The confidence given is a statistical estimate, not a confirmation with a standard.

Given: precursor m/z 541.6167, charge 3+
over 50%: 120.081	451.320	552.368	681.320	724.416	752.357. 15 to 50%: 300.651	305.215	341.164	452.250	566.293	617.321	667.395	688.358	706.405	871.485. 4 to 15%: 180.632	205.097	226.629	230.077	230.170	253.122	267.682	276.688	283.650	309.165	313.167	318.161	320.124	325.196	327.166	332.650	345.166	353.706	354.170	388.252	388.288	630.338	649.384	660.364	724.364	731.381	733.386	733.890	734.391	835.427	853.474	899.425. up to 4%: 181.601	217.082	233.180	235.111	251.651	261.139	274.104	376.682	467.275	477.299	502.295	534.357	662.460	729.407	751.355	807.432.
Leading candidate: (+304.21)-M(+15.99)NDAFGDTK(+304.21) - 0.99
Precursor error: +1.0 ppm
Matched intensity: 76%
Cleavages seen: 8 of 8
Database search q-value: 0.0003
Measured neutral mass: 1621.828 Da
Identified fragments:
120.081	imm(F)
205.097	internal FG
217.082	internal DT
230.077	internal ND
267.682	y2-18(2+)
274.104	internal GDT
276.688	y2(2+)
305.215	tag ion
320.124	internal FGD
325.196	y3-18(2+)
353.706	y4-18(2+)
451.320	y1
452.250	b1
502.295	b2-64
534.357	y2-18
552.368	y2
566.293	b2
617.321	b3-64
649.384	y3-18
667.395	y3
681.320	b3
688.358	b4-64
706.405	y4-18
724.364	a4
724.416	y4
752.357	b4
835.427	b5-64
853.474	y5-18
871.485	y5
899.425	b5

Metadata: The origin of the sample is Mus musculus. Experimental condition: multiplex: pooled TMTpro-16plex channels of mixed experimental conditions. Peptides were produced with trypsin as the protease. Recorded with HCD fragmentation (instrument: Orbitrap Eclipse).